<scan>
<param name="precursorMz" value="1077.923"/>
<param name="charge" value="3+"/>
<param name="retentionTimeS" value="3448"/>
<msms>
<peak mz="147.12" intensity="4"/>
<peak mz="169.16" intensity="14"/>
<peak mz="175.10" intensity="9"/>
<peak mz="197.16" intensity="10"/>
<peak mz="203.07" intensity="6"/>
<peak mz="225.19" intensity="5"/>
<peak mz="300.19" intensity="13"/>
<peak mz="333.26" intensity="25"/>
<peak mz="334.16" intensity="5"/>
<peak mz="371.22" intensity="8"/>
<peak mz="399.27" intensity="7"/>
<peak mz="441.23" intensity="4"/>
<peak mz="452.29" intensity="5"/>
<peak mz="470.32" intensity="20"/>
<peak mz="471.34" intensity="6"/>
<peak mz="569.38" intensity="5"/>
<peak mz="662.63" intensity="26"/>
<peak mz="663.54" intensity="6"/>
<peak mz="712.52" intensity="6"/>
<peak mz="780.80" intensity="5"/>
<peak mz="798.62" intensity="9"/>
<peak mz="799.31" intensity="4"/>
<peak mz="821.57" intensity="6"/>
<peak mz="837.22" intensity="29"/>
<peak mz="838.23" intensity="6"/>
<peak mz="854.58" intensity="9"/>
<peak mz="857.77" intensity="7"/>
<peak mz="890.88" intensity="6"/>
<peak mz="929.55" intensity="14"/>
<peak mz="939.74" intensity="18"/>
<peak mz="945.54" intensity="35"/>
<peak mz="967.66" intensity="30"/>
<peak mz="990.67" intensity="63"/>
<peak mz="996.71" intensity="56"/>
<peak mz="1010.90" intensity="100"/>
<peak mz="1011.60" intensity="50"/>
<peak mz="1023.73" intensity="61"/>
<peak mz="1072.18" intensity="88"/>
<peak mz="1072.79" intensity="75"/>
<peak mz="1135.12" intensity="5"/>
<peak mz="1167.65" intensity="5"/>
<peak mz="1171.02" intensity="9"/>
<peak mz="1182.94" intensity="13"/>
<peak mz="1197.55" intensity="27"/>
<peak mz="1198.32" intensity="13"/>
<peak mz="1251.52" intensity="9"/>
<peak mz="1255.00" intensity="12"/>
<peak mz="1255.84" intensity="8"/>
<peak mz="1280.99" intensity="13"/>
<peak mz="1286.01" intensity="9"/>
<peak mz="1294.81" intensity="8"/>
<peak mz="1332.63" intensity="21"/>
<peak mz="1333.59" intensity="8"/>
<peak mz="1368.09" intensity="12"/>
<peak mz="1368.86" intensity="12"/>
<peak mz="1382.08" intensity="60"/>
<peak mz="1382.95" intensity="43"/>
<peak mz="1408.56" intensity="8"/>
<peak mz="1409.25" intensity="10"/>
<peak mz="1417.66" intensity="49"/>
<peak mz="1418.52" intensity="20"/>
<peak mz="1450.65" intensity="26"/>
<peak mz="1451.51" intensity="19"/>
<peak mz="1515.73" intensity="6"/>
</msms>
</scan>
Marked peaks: {"147.12": "y1", "175.10": "a2", "203.07": "b2", "300.19": "b3", "333.26": "y3", "371.22": "a4", "399.27": "b4", "452.29": "y4-H2O", "470.32": "y4", "569.38": "y5", "662.63": "y12++", "798.62": "y22+++", "821.57": "b8-H2O", "837.22": "y23+++", "890.88": "y16++", "945.54": "y26+++", "967.66": "b27+++", "1010.90": "y28+++", "1072.18": "precursor-H2O+++", "1167.65": "y11", "1197.55": "y22++", "1255.00": "y23++", "1332.63": "b25++", "1382.08": "b26++", "1408.56": "y26-H2O++", "1417.66": "y26++", "1450.65": "b27++", "1515.73": "y28++"}
Candidate: MAPVPLDDSNRPASLTKDRLLASTLVHSVK - 0.90
Theoretical neutral mass: 3230.7445 Da; Share of listed intensity explained: 50%; Protein: Bcl-2-associated transcription factor 1 (BCLAF1, Q9NYF8); Residues: 551-580; Protein's organism: Homo sapiens; Residues whose order the peaks leave open: M1-A2, P5-D7, S9-S14, L15-D18, L20-L25, S28-V29

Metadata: The analysed material came from Homo sapiens. Conditions of this sample: strain: HEK293T; material: cells; extract: GFP-Trap immunoprecipitate, on-bead tryptic digest. The digest was prepared with trypsin. Acquired on Orbitrap Fusion with HCD. Low-resolution MS/MS; allow 0.5 m/z on fragment masses.